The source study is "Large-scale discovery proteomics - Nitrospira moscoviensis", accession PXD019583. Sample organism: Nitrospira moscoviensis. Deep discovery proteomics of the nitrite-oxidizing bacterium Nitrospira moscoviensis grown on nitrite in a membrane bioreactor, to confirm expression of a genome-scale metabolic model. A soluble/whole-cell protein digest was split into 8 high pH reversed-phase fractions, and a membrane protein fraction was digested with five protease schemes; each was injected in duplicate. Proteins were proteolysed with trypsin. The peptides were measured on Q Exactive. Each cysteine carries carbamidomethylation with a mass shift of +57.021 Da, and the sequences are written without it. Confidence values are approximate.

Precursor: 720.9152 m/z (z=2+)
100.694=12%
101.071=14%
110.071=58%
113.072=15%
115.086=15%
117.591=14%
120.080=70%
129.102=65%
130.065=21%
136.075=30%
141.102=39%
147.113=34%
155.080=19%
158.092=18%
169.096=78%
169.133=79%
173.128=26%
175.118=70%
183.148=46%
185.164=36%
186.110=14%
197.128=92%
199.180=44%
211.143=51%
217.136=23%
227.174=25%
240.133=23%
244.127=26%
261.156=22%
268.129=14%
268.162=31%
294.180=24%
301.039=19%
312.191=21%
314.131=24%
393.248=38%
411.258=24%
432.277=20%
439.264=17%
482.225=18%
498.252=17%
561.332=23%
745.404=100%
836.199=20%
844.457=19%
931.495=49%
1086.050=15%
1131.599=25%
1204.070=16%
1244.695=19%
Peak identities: 147.113 is y1 +K | 432.277 is y4 +LAT | 561.332 is y5 +E | 745.404 is y7 +PS | 844.457 is y8 +V | 931.495 is y9 +S | 1131.599 is y11 +TV | 1244.695 is y12 +L | 197.128 is b2 +VP | 411.258 is b4 +LT | 129.102 is y1-H2O | 393.248 is b4-H2O | 169.133 is a2 | 294.180 is internal PLT-H2O | 312.191 is internal PLT | 314.131 is internal PSE | 498.252 is internal PSELA
ID: VPLTVSVPSELATK, 0.99
Modified residues: none
Molecular formula: C65H113N15O21
Precursor error: -5.3 ppm
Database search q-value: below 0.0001
Stretches of unproven order: V1-P2, P8-S9, L11-T13